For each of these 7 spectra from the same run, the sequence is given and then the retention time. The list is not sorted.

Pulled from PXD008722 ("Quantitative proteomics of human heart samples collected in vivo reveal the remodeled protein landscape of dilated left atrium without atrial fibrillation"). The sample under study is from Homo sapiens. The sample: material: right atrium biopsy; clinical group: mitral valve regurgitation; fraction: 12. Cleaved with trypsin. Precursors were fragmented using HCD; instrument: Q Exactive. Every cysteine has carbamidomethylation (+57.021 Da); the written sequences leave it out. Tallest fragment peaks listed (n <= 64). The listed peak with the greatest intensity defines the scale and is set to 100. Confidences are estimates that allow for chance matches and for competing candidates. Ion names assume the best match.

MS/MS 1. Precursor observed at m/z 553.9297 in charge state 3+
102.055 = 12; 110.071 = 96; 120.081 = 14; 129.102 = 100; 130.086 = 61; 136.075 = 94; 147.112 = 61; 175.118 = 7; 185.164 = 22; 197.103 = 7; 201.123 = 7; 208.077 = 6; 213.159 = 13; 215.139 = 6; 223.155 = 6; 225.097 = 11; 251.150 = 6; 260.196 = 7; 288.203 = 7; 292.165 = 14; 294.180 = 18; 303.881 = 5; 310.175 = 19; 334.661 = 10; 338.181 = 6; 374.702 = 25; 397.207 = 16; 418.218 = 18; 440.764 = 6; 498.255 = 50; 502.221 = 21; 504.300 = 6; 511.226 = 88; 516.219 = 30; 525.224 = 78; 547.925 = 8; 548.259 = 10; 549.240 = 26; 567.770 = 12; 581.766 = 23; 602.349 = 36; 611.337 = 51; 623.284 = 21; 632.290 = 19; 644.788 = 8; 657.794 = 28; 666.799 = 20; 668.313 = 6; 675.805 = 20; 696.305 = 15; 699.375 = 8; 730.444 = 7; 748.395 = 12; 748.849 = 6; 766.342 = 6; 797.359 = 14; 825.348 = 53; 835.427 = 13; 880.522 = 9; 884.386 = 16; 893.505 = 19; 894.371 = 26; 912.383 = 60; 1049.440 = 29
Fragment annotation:
* 147.112 = y1 +K
* 310.175 = y2 +Y
* 397.207 = y3 +S
* 498.255 = y4 +T
* 611.337 = y5 +I
* 748.395 = y6 +H
* 374.702 = y6++
* 835.427 = y7 +S
* 418.218 = y7++
* 549.240 = b4
* 696.305 = b5 +F
* 825.348 = b6 +E
* 912.383 = b7 +S
* 1049.440 = b8 +H
* 525.224 = b8++
* 581.766 = b9++ +I
* 632.290 = b10++ +T
* 675.805 = b11++ +S
* 129.102 = y1-H2O
* 130.086 = y1-NH3
* 292.165 = y2-H2O
* 894.371 = b7-H2O
* 516.219 = b8-H2O++
* 623.284 = b10-H2O++
* 666.799 = b11-H2O++
* 668.313 = a5
* 797.359 = a6
* 884.386 = a7
* 547.925 = p-H2O+++
* 197.103 = internal-SH-CO
* 215.139 = internal-IT
* 223.155 = internal-HI-CO
* 225.097 = internal-SH
* 251.150 = internal-HI
* 338.181 = internal-SHI
* 102.055 = immonium E
* 110.071 = immonium H
* 120.081 = immonium F
* 136.075 = immonium Y
* 548.259 = p-H2O+++ M+1
Best candidate: YNRDFESHITSYK
ID confidence: 99%
RT (min): 24.3

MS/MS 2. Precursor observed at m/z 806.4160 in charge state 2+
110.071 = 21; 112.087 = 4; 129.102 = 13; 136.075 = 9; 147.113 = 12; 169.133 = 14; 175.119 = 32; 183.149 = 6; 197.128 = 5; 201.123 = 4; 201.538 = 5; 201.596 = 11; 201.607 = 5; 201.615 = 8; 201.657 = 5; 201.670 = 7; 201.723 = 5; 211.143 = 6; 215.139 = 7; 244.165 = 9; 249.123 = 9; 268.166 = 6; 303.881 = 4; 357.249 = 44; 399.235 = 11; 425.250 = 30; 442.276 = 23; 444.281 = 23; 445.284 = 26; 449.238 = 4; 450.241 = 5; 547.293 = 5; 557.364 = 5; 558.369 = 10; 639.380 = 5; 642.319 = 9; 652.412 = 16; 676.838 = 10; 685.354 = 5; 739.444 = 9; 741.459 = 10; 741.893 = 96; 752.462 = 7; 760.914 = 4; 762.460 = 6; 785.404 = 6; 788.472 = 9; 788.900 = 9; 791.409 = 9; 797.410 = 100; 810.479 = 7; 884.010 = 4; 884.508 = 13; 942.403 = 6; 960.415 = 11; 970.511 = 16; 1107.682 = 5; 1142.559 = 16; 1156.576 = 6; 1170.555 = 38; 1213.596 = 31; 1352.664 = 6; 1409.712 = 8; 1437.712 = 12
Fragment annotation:
* 175.119 = y1 +R
* 442.276 = y4 +PGL
* 652.412 = y6 +PL
* 739.444 = y7 +S
* 810.479 = y8 +A
* 970.511 = y9 +C
* 1156.576 = y11 +GE
* 1213.596 = y12 +G
* 685.354 = y13++ +R
* 741.893 = y14++ +L
* 399.235 = b3 +ELR
* 642.319 = b6 +GGE
* 960.415 = b9 +CAS
* 1170.555 = b11 +PL
* 1437.712 = b14 +PGL
* 425.250 = y4-NH3
* 1352.664 = y13-NH3
* 676.838 = y13-NH3++
* 942.403 = b9-H2O
* 215.139 = a2
* 1142.559 = a11
* 1409.712 = a14
* 797.410 = p-H2O++
* 183.149 = internal-PL-CO
* 211.143 = internal-PL
* 268.166 = internal-LPG
* 112.087 = immonium R-NH3
Best candidate: ELRGGECASPLPGLR
ID confidence: 99%
RT (min): 31.7

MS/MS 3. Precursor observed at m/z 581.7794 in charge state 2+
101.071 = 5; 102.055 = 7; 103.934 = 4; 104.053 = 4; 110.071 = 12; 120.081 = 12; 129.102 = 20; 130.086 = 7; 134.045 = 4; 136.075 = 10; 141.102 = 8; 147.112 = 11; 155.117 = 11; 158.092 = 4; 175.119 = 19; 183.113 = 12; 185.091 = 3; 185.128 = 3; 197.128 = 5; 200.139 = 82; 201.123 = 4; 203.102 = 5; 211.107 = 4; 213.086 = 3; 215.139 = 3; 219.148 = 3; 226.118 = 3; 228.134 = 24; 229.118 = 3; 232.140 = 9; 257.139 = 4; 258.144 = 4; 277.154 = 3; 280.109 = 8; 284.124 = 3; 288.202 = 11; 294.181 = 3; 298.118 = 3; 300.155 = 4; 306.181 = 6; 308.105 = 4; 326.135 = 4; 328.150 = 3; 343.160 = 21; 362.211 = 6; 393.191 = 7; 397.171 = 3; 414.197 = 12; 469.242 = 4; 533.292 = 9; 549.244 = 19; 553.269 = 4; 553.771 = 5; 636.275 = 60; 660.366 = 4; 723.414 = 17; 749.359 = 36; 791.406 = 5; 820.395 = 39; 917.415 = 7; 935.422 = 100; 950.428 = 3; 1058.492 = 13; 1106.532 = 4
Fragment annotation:
* 175.119 = y1 +R
* 232.140 = y2 +G
* 549.244 = y5 +GME
* 636.275 = y6 +S
* 749.359 = y7 +L
* 820.395 = y8 +A
* 935.422 = y9 +D
* 228.134 = b2 +NI
* 343.160 = b3 +D
* 414.197 = b4 +A
* 158.092 = y1-NH3
* 917.415 = y9-H2O
* 211.107 = b2-NH3
* 326.135 = b3-NH3
* 397.171 = b4-NH3
* 200.139 = a2
* 183.113 = internal-LS-H2O
* 185.128 = internal-AL
* 201.123 = internal-LS
* 229.118 = internal-ID
* 258.144 = internal-LSG
* 300.155 = internal-IDA
* 102.055 = immonium E
* 104.053 = immonium M
Best candidate: NIDALSGMEGR
ID confidence: 99%
RT (min): 33.2

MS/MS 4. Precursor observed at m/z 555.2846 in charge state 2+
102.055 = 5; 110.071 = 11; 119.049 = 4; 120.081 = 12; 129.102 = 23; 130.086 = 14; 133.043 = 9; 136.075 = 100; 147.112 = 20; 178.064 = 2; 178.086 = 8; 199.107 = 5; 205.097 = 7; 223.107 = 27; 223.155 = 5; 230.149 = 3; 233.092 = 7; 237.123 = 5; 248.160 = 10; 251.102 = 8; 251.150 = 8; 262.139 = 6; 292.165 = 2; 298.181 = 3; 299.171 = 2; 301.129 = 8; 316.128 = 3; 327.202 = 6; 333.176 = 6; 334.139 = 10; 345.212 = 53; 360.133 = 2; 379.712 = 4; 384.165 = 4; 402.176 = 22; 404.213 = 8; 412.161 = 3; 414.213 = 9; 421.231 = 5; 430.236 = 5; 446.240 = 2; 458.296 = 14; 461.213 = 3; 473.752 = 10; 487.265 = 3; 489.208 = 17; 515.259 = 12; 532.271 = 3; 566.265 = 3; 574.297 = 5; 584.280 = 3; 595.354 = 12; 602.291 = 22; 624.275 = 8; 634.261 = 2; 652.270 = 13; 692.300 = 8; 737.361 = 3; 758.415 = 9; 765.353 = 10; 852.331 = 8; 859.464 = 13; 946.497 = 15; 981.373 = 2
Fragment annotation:
* 147.112 = y1 +K
* 248.160 = y2 +T
* 345.212 = y3 +P
* 458.296 = y4 +I
* 595.354 = y5 +H
* 298.181 = y5++
* 758.415 = y6 +Y
* 379.712 = y6++
* 859.464 = y7 +T
* 430.236 = y7++
* 946.497 = y8 +S
* 473.752 = y8++
* 251.102 = b2 +YS
* 652.270 = b5 +TYH
* 765.353 = b6 +I
* 129.102 = y1-H2O
* 130.086 = y1-NH3
* 230.149 = y2-H2O
* 327.202 = y3-H2O
* 421.231 = y7-H2O++
* 233.092 = b2-H2O
* 334.139 = b3-H2O
* 634.261 = b5-H2O
* 223.107 = a2
* 624.275 = a5
* 737.361 = a6
* 199.107 = internal-PT
* 223.155 = internal-HI-CO
* 251.150 = internal-HI
* 301.129 = internal-YH
* 384.165 = internal-TYH-H2O
* 402.176 = internal-TYH
* 414.213 = internal-YHI
* 489.208 = internal-STYH
* 515.259 = internal-TYHI
* 110.071 = immonium H
* 136.075 = immonium Y
Best candidate: YSTYHIPTK
ID confidence: 99%
Probably co-isolated: YKAAFTECCQAADK (3+), giving y2 262.139, b2 292.165, y3 333.176, y4 404.213, y5 532.271, y6 692.300, y7 852.331, y8 981.373
RT (min): 20.4

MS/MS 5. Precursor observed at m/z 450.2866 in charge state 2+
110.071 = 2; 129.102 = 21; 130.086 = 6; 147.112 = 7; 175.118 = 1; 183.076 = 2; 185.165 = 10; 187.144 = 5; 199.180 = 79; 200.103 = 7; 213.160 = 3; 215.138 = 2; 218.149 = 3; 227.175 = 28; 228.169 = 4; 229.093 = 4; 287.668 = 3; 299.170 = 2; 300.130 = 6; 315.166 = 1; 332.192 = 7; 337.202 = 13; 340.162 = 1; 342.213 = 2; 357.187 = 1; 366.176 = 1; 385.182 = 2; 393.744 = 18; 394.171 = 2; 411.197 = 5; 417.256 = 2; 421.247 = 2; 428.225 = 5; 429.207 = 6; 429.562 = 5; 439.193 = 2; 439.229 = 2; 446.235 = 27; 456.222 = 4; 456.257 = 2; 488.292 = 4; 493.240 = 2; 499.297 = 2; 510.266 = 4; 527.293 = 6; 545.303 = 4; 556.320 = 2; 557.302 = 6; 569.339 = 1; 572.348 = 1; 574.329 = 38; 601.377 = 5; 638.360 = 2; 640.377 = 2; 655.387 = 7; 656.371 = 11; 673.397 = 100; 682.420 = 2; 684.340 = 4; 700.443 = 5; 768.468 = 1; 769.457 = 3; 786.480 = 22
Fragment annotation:
* 147.112 = y1 +K
* 218.149 = y2 +A
* 332.192 = y3 +N
* 446.235 = y4 +N
* 574.329 = y5 +K
* 287.668 = y5++
* 673.397 = y6 +V
* 337.202 = y6++
* 786.480 = y7 +I
* 393.744 = y7++
* 227.175 = b2 +II
* 682.420 = b6
* 129.102 = y1-H2O
* 130.086 = y1-NH3
* 315.166 = y3-NH3
* 428.225 = y4-H2O
* 429.207 = y4-NH3
* 557.302 = y5-NH3
* 656.371 = y6-NH3
* 769.457 = y7-NH3
* 199.180 = a2
* 185.165 = internal-IV-CO
* 213.160 = internal-IV
* 228.169 = internal-VK
* 229.093 = internal-NN
* 300.130 = internal-NNA
* 342.213 = internal-VKN
* 357.187 = internal-KNN
* 456.257 = internal-VKNN
Best candidate: IIVKNNAK
ID confidence: 99%
RT (min): 6.7

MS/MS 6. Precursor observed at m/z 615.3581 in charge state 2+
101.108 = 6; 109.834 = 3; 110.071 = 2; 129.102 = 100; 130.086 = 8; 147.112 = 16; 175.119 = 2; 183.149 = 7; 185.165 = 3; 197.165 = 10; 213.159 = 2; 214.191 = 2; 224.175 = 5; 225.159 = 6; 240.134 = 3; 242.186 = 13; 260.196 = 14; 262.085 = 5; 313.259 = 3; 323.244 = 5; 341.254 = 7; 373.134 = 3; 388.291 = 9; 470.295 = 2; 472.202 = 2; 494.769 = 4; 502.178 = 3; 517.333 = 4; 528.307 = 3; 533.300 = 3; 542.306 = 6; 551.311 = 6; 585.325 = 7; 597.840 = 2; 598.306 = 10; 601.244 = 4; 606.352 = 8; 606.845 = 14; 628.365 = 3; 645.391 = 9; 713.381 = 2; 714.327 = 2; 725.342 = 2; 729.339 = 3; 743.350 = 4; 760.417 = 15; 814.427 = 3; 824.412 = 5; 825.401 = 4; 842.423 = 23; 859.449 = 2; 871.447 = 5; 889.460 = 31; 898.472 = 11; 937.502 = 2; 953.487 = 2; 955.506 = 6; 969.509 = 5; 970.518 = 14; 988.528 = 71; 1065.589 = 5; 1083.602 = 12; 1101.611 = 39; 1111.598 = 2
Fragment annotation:
* 147.112 = y1 +K
* 260.196 = y2 +L
* 388.291 = y3 +K
* 517.333 = y4 +E
* 645.391 = y5 +Q
* 760.417 = y6 +D
* 889.460 = y7 +E
* 988.528 = y8 +V
* 494.769 = y8++
* 1101.611 = y9 +L
* 551.311 = y9++
* 242.186 = b2 +KL
* 341.254 = b3 +V
* 470.295 = b4 +E
* 585.325 = b5 +D
* 713.381 = b6 +Q
* 842.423 = b7 +E
* 970.518 = b8 +K
* 1083.602 = b9 +L
* 542.306 = b9++
* 129.102 = y1-H2O
* 130.086 = y1-NH3
* 628.365 = y5-NH3
* 871.447 = y7-H2O
* 224.175 = b2-H2O
* 225.159 = b2-NH3
* 323.244 = b3-H2O
* 824.412 = b7-H2O
* 825.401 = b7-NH3
* 953.487 = b8-NH3
* 1065.589 = b9-H2O
* 533.300 = b9-H2O++
* 101.108 = a1
* 214.191 = a2
* 313.259 = a3
* 814.427 = a7
* 606.352 = p-H2O++
* 606.845 = p-NH3++
* 185.165 = internal-LV-CO
* 213.159 = internal-LV
* 373.134 = internal-EDQ
* 472.202 = internal-VEDQ
* 502.178 = internal-EDQE
Best candidate: KLVEDQEKLK
ID confidence: 99%
RT (min): 11.6

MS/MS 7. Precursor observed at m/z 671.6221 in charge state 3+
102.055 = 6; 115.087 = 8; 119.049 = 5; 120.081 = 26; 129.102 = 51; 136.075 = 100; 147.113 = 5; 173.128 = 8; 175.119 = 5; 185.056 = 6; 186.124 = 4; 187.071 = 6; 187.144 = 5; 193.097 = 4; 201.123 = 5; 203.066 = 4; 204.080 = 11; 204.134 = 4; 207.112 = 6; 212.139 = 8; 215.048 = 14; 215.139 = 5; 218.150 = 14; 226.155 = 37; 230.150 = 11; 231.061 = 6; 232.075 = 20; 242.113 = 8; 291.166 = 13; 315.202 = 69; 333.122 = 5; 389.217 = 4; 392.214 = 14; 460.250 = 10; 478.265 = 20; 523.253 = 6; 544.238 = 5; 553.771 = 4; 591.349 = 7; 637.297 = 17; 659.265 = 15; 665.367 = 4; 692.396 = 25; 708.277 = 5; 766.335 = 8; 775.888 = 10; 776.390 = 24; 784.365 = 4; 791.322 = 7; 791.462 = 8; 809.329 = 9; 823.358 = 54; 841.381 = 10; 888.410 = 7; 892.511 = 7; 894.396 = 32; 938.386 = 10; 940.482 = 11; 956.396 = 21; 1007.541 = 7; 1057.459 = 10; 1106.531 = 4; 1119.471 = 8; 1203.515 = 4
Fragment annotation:
* 147.113 = y1 +K
* 204.134 = y2 +G
* 291.166 = y3 +S
* 392.214 = y4 +T
* 523.253 = y5 +M
* 637.297 = y6 +N
* 766.335 = y7 +E
* 823.358 = y8 +G
* 894.396 = y9 +A
* 1057.459 = y10 +Y
* 231.061 = b2 +DD
* 708.277 = b6
* 809.329 = b7 +T
* 956.396 = b8 +F
* 129.102 = y1-H2O
* 186.124 = y2-H2O
* 791.322 = b7-H2O
* 938.386 = b8-H2O
* 203.066 = a2
* 187.071 = internal-EG
* 102.055 = immonium E
* 120.081 = immonium F
* 136.075 = immonium Y
Best candidate: DDEGKYTFYAGENMTSGK
ID confidence: 99%
RT (min): 35.3